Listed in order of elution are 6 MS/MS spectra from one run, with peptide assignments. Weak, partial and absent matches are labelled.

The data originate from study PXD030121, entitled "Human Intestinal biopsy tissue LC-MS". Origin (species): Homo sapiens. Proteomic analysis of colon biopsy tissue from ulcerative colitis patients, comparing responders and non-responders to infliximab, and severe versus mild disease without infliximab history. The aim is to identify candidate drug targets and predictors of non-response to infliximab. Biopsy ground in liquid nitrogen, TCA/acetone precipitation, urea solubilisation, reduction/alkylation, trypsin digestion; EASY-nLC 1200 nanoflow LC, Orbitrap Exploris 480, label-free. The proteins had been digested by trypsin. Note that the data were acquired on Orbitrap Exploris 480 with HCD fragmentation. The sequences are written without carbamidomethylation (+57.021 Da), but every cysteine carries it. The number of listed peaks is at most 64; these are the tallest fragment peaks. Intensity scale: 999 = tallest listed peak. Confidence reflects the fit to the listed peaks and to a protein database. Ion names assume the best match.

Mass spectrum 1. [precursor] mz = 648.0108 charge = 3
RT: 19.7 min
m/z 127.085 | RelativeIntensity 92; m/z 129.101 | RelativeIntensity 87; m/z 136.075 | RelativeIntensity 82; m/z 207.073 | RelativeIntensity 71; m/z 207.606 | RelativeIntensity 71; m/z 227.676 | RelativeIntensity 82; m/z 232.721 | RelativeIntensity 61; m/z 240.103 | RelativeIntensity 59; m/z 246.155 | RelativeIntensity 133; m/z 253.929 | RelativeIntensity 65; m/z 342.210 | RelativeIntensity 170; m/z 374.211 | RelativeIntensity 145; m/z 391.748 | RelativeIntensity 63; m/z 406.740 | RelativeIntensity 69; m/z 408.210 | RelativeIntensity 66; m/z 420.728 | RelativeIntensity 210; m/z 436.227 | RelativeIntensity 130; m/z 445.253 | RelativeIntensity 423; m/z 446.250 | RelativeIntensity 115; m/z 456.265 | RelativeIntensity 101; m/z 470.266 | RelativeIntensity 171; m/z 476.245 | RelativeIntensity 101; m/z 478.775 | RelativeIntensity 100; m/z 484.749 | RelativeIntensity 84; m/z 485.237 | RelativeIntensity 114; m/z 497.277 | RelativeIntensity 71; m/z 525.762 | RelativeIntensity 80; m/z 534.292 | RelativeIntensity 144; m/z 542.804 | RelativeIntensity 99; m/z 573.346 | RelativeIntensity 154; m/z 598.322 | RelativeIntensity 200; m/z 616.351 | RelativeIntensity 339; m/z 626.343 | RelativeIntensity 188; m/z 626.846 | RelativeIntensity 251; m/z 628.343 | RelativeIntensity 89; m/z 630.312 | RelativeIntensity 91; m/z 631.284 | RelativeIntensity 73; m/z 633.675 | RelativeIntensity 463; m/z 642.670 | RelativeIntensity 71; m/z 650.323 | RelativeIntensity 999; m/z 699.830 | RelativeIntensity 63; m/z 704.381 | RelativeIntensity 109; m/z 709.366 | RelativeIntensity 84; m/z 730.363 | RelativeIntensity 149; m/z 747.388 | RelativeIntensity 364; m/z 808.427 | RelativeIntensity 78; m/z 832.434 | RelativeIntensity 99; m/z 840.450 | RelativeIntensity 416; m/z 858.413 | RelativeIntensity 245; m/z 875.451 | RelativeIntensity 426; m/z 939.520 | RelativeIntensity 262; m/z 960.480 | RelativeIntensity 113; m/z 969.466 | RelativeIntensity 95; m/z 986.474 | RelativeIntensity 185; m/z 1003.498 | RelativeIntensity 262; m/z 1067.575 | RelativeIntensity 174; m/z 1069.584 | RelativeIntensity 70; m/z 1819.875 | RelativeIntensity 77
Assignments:
ion	m/z
y2 +AR	246.155
y3 +Q	374.211
y4 +A	445.253
y5 +K[Carbamyl]	616.351
y6 +M	747.388
y7 +Q	875.451
y8 +Q	1003.498
b4	497.277
b5 +T	598.322
b7 +IE	840.450
b7^2	420.728
b8 +V	939.520
b8^2	470.266
b9 +Q	1067.575
b9^2	534.292
y6-NH3	730.363
y7-NH3	858.413
y8-NH3	986.474
Best hit: RKPDTIEVQQMK[Carbamyl]AQAR
Estimated confidence: highly likely
Molecular formula: C80H140N28O26S
Precursor mass error: -5.6 ppm
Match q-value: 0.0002
Observed mass: 1941.011 Da

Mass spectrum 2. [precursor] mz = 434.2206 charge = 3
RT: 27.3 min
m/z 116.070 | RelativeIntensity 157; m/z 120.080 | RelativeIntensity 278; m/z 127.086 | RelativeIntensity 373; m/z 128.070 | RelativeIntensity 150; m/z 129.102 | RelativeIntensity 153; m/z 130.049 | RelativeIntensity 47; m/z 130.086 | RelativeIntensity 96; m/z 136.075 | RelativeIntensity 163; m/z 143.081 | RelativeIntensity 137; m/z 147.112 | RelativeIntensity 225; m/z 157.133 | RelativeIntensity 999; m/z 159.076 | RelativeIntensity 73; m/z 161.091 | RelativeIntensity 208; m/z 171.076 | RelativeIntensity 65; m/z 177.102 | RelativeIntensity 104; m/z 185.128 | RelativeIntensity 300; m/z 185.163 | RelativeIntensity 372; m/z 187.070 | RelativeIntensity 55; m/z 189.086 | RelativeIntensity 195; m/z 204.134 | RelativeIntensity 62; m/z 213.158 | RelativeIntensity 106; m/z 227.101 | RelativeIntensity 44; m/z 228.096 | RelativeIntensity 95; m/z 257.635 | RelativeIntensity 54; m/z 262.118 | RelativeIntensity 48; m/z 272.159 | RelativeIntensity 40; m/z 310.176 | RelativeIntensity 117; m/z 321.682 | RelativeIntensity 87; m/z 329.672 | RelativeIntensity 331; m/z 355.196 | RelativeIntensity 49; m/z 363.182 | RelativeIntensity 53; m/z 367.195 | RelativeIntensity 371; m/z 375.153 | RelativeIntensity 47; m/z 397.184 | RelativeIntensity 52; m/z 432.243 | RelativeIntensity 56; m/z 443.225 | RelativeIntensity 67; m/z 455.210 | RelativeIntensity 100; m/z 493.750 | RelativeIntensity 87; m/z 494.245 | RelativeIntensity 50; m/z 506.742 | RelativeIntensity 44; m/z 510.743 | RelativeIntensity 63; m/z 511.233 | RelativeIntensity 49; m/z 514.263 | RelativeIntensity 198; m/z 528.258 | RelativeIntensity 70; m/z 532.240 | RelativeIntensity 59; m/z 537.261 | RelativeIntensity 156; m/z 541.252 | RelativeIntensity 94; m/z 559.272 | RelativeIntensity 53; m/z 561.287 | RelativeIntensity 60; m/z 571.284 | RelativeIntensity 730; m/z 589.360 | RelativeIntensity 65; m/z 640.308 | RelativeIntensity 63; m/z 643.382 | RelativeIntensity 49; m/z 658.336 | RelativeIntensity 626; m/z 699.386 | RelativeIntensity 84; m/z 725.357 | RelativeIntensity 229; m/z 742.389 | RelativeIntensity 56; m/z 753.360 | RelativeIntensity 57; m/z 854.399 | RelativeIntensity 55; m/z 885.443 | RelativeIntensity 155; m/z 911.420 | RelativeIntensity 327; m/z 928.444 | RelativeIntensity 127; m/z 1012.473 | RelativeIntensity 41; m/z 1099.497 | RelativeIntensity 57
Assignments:
ion	m/z
y1 +K	147.112
y2 +Y	310.176
y3 +G	367.195
y4 +F	514.263
y4^2	257.635
y5 +G	571.284
y6 +K[Carbamyl]	742.389
y8 +GE	928.444
b2 +AL	185.128
b3 +S	272.159
b6 +TGE	559.272
y1-H2O	129.102
y1-NH3	130.086
y6-NH3	725.357
y6-NH3^2	363.182
y7-NH3	854.399
y8-NH3	911.420
y9-NH3	1012.473
y9-NH3^2	506.742
y10-NH3	1099.497
b4-H2O	355.196
b6-H2O	541.252
a2	157.133
internal TG	159.076
internal ST-CO	161.091
internal ST-H2O	171.076
internal GE	187.070
internal ST	189.086
internal GFG	262.118
imm. F	120.080
imm. Y	136.075
Best hit: ALSTGEK[Carbamyl]GFGYK
Estimated confidence: highly likely
Molecular formula: C58H89N15O19
Precursor mass error: -4.6 ppm
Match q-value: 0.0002
Observed mass: 1299.640 Da

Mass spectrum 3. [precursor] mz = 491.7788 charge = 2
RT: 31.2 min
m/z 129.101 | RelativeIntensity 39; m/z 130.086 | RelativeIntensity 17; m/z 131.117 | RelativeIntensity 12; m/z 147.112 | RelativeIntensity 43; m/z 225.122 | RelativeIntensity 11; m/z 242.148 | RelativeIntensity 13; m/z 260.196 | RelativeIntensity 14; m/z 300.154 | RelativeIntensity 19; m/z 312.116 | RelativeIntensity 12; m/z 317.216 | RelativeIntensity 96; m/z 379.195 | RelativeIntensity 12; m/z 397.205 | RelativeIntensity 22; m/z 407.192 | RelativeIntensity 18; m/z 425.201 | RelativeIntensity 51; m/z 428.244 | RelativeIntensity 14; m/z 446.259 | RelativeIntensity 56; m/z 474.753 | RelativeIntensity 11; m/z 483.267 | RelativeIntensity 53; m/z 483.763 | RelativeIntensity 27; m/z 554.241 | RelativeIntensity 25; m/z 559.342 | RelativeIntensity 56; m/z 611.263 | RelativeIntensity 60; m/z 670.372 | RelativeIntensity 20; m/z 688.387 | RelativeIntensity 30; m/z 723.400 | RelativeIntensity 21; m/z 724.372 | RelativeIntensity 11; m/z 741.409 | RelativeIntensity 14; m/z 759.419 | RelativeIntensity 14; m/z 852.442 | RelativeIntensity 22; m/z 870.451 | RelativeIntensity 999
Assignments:
ion	m/z
y1 +K	147.112
y2 +L	260.196
y3 +G	317.216
y4 +E	446.259
y5 +I	559.342
y6 +E[Dehydrated]	670.372
y7 +A	741.409
b2 +LQ	242.148
y1-H2O	129.101
y1-NH3	130.086
y4-H2O	428.244
y7-H2O	723.400
y8-NH3	852.442
b2-NH3	225.122
b4-NH3	407.192
parent-NH3^2	483.267
internal IEG	300.154
internal AE[Dehydrated]IE	425.201
Best hit: LQAE[Dehydrated]IEGLK
Estimated confidence: highly likely
Molecular formula: C44H75N11O14
Precursor mass error: -6.6 ppm
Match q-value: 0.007
Observed mass: 981.543 Da

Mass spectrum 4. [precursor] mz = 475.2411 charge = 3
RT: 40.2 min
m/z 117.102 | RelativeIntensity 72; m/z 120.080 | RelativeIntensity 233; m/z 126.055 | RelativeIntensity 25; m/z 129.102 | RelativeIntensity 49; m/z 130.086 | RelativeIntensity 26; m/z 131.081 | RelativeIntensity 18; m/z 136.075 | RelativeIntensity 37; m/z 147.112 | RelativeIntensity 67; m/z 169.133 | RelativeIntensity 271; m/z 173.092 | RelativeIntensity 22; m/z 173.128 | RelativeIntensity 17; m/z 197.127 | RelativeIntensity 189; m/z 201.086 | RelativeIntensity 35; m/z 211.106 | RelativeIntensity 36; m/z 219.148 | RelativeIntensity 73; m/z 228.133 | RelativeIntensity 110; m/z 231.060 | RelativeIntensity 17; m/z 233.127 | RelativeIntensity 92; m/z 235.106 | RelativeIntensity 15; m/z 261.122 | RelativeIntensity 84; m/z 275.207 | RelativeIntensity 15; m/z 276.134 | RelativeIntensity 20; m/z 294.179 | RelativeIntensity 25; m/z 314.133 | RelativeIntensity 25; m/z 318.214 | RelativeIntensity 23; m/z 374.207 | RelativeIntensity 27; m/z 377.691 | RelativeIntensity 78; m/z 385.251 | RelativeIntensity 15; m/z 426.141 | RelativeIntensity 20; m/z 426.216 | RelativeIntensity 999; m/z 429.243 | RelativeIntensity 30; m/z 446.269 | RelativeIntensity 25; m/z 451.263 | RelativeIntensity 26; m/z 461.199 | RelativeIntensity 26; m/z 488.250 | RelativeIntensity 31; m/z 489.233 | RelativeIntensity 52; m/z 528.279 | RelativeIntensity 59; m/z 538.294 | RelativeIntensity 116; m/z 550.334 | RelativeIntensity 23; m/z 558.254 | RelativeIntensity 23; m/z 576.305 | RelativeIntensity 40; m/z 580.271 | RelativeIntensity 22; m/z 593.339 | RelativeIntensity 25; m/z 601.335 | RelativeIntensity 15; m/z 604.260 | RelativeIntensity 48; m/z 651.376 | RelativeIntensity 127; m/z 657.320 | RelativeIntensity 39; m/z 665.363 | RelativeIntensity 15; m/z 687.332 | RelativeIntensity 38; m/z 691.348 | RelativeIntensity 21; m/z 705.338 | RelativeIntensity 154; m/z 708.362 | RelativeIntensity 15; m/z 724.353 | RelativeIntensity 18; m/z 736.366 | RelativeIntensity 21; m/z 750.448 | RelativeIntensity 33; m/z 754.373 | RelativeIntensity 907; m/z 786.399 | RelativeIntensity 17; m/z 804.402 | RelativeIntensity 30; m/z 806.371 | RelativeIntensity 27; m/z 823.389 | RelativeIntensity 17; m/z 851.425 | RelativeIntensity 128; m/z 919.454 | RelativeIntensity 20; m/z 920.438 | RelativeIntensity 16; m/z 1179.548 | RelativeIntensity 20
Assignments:
ion	m/z
y1 +K	147.112
y2 +K[Carbamyl]	318.214
y3 +Q	446.269
y4 +F	593.339
y5 +D	708.362
y6 +D	823.389
b2 +VQ	228.133
b4 +PY	488.250
b5 +L	601.335
y1-H2O	129.102
y1-NH3	130.086
y3-NH3	429.243
y4-NH3	576.305
y5-NH3	691.348
y6-NH3	806.371
y7-NH3	919.454
y9-NH3	1179.548
b2-NH3	211.106
imm. F	120.080
imm. Y	136.075
Best hit: VQPYLDDFQK[Carbamyl]K
Estimated confidence: more likely than not
Observed mass: 1422.701 Da

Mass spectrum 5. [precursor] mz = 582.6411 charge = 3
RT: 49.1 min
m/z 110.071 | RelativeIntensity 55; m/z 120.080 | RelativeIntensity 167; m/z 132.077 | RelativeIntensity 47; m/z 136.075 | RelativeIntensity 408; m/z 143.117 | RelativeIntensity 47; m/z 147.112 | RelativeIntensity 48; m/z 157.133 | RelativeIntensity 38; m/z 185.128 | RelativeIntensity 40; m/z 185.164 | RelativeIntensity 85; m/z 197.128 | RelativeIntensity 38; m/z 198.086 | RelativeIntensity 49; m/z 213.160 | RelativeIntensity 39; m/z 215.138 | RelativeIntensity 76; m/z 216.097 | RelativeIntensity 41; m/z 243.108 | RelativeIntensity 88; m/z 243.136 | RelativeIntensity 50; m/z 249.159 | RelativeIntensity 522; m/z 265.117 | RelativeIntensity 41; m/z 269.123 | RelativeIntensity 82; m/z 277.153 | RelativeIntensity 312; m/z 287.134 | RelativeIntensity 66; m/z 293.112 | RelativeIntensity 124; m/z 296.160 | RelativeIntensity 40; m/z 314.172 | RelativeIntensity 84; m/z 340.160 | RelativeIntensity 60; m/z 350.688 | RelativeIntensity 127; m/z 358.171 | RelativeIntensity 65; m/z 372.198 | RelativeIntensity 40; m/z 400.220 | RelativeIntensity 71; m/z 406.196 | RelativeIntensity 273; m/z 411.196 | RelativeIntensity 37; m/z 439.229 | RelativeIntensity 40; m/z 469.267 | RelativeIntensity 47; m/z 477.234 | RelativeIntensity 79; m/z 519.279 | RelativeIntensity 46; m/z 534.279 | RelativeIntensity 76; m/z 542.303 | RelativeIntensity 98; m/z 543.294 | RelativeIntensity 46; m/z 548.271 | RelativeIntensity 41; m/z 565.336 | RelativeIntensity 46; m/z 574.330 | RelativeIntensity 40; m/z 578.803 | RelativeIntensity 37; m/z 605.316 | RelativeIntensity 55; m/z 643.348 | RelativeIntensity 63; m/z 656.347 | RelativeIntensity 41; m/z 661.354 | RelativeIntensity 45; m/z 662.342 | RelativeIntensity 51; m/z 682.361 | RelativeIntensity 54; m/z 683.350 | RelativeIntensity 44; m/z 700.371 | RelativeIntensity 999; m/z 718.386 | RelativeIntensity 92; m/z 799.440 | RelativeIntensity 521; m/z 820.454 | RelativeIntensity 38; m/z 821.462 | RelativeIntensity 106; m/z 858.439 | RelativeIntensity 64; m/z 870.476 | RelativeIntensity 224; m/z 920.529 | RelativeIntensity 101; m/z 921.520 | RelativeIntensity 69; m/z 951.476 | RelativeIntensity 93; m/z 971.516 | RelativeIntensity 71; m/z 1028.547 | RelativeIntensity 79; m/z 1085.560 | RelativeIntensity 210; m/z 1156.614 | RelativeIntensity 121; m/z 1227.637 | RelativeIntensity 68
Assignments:
ion	m/z
y3 +NT[Dehydrated]R	372.198
y5 +GL	542.303
y6 +T	643.348
y7 +G	700.371
y7^2	350.688
y8 +V	799.440
y8^2	400.220
y9 +A	870.476
y10 +T	971.516
y11 +G	1028.547
y12 +G	1085.560
y12^2	543.294
y13 +A	1156.614
y13^2	578.803
y14 +A	1227.637
b2 +IY	277.153
b3 +E	406.196
b4 +L	519.279
b6 +AA	661.354
y7-H2O	682.361
y7-NH3	683.350
y12-H2O^2	534.279
y14-H2O^2	605.316
b9-H2O	858.439
a2	249.159
internal LA-CO	157.133
internal LA	185.128
internal NT[Dehydrated]	198.086
internal GGT	216.097
internal YE-CO	265.117
internal AGGT	287.134
internal YE	293.112
internal ELA-H2O	296.160
internal ELA	314.172
internal YELA	477.234
imm. Y	136.075
Best hit: IYELAAGGTAVGTGLNT[Dehydrated]R
Estimated confidence: highly likely
Molecular formula: C76H124N22O25
Precursor mass error: -5.3 ppm
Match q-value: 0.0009
Observed mass: 1744.901 Da

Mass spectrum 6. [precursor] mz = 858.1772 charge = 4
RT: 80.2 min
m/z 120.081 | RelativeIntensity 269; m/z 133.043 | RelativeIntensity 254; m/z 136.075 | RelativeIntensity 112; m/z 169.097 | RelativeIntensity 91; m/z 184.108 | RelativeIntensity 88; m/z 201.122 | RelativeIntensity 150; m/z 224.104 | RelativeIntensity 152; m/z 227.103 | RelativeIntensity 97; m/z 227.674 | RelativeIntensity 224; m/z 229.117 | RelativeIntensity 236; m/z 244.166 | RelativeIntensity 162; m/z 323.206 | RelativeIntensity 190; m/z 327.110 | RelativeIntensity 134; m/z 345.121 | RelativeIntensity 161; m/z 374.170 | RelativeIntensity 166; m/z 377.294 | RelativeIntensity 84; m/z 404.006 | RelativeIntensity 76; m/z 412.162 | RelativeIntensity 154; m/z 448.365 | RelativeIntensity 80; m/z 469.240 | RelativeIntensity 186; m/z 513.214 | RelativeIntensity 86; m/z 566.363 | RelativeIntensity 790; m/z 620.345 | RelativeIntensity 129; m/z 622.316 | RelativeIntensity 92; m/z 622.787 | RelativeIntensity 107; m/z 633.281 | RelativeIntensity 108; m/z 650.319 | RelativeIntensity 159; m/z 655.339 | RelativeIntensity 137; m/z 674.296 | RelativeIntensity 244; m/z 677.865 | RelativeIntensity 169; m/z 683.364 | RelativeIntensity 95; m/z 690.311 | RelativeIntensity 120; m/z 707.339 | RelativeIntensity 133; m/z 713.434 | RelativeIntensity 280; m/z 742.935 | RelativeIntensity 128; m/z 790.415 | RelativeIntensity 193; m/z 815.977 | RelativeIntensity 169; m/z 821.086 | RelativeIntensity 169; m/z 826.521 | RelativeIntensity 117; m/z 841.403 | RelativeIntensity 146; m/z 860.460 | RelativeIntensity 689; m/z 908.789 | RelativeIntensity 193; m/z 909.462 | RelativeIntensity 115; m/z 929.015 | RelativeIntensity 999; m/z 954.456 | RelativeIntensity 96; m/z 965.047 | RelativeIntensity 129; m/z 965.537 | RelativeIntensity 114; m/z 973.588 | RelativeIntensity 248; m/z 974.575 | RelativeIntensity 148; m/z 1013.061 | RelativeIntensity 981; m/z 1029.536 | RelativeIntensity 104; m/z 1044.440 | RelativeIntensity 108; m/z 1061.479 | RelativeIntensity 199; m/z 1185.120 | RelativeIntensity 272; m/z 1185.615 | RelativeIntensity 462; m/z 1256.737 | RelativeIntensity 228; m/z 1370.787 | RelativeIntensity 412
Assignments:
ion	m/z
y2 +PK	244.166
y5 +PPK	566.363
y6 +F	713.434
y7 +L	826.521
y8 +F	973.588
y11 +PSV	1256.737
y13 +GG	1370.787
y15^2 +FL	815.977
y17^2 +PE	929.015
y19^2 +PA	1013.061
y22^2 +PSC	1185.120
y22^3	790.415
b2 +VE	229.117
b5 +SK[Carbamyl]Y	650.319
b6 +G	707.339
b9 +PPC	1061.479
b4-H2O	469.240
b5-NH3	633.281
b6-NH3	690.311
b9-NH3	1044.440
a2	201.122
a5	622.316
internal PA	169.097
internal PE	227.103
internal PPK	323.206
internal CPS-H2O	327.110
internal CPS	345.121
internal PEF	374.170
internal GPPC	412.162
internal PSCPA	513.214
imm. F	120.081
imm. C(cam)	133.043
imm. Y	136.075
y22^2 isotope	1185.615
Best hit: VESK[Carbamyl]YGPPCPSCPAPEFLGGPSVFLFPPKPK
Estimated confidence: less likely
Observed mass: 3428.680 Da